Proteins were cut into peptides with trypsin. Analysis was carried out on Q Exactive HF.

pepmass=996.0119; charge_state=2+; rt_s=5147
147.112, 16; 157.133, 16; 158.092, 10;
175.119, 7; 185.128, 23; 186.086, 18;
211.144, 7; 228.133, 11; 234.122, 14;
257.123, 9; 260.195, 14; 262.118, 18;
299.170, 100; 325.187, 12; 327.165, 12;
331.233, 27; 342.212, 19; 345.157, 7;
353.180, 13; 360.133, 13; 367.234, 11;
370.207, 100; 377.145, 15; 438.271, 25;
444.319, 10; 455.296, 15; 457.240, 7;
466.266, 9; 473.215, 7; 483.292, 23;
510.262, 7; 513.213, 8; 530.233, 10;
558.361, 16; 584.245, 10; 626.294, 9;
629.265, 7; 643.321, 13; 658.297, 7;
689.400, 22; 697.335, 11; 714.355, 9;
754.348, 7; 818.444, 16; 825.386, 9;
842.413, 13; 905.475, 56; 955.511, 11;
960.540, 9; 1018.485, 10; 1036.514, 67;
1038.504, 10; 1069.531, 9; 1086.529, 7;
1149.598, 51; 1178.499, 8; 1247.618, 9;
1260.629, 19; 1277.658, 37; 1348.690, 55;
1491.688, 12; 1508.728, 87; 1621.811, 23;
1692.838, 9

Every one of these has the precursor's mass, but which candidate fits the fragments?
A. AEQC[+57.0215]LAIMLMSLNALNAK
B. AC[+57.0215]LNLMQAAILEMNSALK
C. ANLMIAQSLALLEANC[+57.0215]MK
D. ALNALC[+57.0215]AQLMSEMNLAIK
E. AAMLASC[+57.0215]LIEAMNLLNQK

ALNALC[+57.0215]AQLMSEMNLAIK, choice D. The b and y ions that match come to 1 for A, 6 for B, 4 for C, 24 for D and 1 for E.

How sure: high
Ions assigned: 147.112 is y1; 157.133 is a2; 158.092 is int(NA-CO); 185.128 is b2; 186.086 is int(NA); 228.133 is int(LN); 260.195 is y2; 299.170 is b3; 331.233 is y3; 342.212 is a4; 345.157 is int(ALC[+57.0215]); 353.180 is b4-NH3; 360.133 is int(C[+57.0215]AQ); 370.207 is b4; 444.319 is y4; 455.296 is a5; 466.266 is b5-NH3; 473.215 is int(LC[+57.0215]AQ); 483.292 is b5; 558.361 is y5; 626.294 is b6-NH3; 643.321 is b6; 689.400 is y6; 697.335 is b7-NH3; 714.355 is b7; 818.444 is y7; 825.386 is b8-NH3; 842.413 is b8; 905.475 is y8; 955.511 is b9; 1036.514 is y9; 1086.529 is b10; 1149.598 is y10; 1260.629 is y11-NH3; 1277.658 is y11; 1348.690 is y12; 1491.688 is y13-NH3; 1508.728 is y13; 1621.811 is y14; 1692.838 is y15